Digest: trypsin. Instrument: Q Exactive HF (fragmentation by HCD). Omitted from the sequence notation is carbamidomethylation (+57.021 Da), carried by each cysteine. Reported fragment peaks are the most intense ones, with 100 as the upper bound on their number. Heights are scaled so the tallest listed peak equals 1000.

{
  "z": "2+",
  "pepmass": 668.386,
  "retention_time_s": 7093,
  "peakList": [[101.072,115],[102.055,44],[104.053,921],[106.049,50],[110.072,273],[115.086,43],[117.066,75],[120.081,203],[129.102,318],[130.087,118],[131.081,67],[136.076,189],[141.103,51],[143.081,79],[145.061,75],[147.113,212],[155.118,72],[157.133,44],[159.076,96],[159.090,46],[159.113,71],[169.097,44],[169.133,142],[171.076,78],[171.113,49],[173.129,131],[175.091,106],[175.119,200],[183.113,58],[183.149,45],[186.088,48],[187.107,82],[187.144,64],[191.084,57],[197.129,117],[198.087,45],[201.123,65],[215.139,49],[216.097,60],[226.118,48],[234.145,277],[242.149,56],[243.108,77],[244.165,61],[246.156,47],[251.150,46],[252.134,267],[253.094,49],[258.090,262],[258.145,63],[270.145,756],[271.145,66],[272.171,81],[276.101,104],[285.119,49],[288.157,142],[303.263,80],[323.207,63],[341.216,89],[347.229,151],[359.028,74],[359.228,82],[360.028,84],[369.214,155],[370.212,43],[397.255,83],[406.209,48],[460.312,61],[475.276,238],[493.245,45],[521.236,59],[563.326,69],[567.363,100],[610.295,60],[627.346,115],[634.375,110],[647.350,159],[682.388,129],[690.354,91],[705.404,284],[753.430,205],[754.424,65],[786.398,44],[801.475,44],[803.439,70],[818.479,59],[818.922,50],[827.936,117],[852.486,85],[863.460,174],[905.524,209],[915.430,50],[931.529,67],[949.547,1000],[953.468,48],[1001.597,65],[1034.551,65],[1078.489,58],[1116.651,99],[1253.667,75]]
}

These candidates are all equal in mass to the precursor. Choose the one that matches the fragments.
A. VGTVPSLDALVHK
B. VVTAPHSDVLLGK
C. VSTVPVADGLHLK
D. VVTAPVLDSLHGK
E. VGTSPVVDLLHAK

C

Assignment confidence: 0.99
Peak identities: 147.113 (y1+ +K); 397.255 (y3+ +HL); 567.363 (y5+ +GL); 682.388 (y6+ +D); 753.430 (y7+ +A); 852.486 (y8+ +V); 949.547 (y9+ +P); 475.276 (y9++); 187.107 (b2+ +VS); 288.157 (b3+ +T); 129.102 (y1-H2O+); 130.087 (y1-NH3+); 931.529 (y9-H2O+); 169.097 (b2-H2O+); 270.145 (b3-H2O+); 369.214 (b4-H2O+); 159.113 (a2+); 110.072 (H immonium)